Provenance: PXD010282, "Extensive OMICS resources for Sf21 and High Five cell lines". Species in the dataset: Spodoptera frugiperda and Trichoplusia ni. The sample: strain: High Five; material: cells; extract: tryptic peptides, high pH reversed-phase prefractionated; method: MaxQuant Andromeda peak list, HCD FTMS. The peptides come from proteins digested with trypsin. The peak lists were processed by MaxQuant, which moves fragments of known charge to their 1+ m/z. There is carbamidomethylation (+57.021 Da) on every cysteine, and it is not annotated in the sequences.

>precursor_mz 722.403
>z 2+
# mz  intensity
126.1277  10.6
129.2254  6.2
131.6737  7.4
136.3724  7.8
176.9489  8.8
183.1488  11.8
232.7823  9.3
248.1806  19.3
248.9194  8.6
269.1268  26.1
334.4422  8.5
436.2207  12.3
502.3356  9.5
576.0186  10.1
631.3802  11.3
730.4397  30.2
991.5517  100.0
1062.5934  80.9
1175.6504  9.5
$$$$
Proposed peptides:
#1 NGPLANFVEIITR 99%
Mods: none
Molecular formula: C65H106N18O19
Explained intensity: 70%
Cleavages seen: 6 of 12
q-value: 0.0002
Protein match: Sortilin-related receptor (LOC113495973, A0A7E5VR08)
Position in protein: 2052-2064
Taxon: Trichoplusia ni
Measured neutral mass: 1442.791 Da
Stretches of unproven order: N1-P3, N6-F7, I10-R13
Assignments: {"y8": 991.5517, "y9": 1062.5934, "y6": 730.4397, "b3": 269.1268, "b5-NH3": 436.2207, "y5": 631.3802, "y4": 502.3356}